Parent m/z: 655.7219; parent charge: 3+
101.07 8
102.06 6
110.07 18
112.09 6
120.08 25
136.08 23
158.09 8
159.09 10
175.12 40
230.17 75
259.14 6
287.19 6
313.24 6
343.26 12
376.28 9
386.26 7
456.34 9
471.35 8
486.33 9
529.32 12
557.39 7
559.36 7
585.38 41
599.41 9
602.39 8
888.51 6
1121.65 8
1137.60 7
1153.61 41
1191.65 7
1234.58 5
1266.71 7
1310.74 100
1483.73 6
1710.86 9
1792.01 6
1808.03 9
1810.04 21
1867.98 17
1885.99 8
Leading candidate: K(+229.16)LMLEWQFQK(+229.16)R
Confidence in the match: tentative
Next best: (+229.16)-KLMLEWQFQK(+229.16)R (doubtful)
Precursor neutral mass: 1964.144 Da
Fragment annotation, assuming the first: 101.07 imm Q, 102.06 imm E, 112.09 imm R-NH3, 120.08 imm F, 158.09 y1-NH3, 159.09 imm W, 175.12 y1, 230.17 whole tag, 471.35 b2, 602.39 b3, 1121.65 y6

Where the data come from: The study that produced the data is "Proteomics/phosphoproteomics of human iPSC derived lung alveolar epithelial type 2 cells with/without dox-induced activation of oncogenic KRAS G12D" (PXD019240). Source organism: Homo sapiens. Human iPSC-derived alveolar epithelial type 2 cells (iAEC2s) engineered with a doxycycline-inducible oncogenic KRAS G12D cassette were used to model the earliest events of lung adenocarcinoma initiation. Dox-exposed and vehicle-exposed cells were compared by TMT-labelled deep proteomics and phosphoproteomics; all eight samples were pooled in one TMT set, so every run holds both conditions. Experimental condition: strain: iPSC line with NKX2-1 GFP and SFTPC tdTomato reporters; material: iPSC-derived alveolar epithelial type 2 cells; genotype: doxycycline-inducible KRAS G12D in AAVS1; extract: whole proteome; tmt mix: doxycycline vs vehicle. Digestion enzyme: trypsin. The spectra were recorded on Q Exactive HF-X. Peaks come from MaxQuant's processed lists, in which most multiply charged fragments are given as 1+.